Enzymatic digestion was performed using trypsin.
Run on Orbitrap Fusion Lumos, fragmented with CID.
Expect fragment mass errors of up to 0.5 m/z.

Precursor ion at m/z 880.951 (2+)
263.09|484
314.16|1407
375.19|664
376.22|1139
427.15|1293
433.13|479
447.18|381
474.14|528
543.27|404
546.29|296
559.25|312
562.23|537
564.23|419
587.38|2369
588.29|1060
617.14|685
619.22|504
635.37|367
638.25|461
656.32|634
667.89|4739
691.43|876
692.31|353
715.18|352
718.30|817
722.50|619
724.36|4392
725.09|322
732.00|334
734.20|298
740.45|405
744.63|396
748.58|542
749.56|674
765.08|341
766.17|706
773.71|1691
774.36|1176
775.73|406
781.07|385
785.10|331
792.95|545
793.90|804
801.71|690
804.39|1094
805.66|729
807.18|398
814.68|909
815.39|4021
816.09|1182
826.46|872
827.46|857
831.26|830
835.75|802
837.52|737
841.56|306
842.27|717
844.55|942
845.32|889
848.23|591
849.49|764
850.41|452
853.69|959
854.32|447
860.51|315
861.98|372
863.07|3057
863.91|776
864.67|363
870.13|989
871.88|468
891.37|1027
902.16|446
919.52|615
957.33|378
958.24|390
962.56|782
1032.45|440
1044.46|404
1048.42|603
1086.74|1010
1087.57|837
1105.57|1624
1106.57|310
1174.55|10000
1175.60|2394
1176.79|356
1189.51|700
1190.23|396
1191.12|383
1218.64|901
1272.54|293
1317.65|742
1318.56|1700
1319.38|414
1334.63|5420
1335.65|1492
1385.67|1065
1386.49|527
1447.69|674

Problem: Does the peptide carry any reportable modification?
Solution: Yes, it carries carbamidomethylation on C5 and a TMT 6/10/11-plex tag on K14.

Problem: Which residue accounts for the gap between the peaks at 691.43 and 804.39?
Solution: The step is 112.96; leucine or isoleucine (L/I) has residue mass 113.08 and matches it.

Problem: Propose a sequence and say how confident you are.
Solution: DVVIC(cam)PDASLEDAK(tmt) (prob. 0.99)

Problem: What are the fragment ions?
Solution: 314.16 [b3], 376.22 [y1], 427.15 [b4], 447.18 [y2], 559.25 [a5], 562.23 [y3], 587.38 [b5], 588.29 [b5 13C], 656.32 [a6], 667.89 [y10²⁺], 691.43 [y4], 692.31 [y4 13C], 724.36 [y11²⁺], 774.36 [y12²⁺], 804.39 [y5], 891.37 [y6], 957.33 [b9], 962.56 [y7], 1174.55 [y9], 1175.60 [y9 13C], 1317.65 [y10-NH3], 1334.63 [y10], 1335.65 [y10 13C], 1385.67 [b13], 1386.49 [b13 13C], 1447.69 [y11]

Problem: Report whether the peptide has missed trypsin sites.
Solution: Count: 0.

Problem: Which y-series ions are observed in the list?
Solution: y1, y2, y3, y4, y5, y6, y7, y9, y10, y11 and y12.

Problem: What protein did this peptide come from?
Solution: Parkinson disease protein 7 (PARK7, Q99497), residues 49 to 62.

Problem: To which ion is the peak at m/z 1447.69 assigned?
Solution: m/z 1447.69 corresponds to y11, i.e. the last 11 residues (ICPDASLEDAK), charge 1+.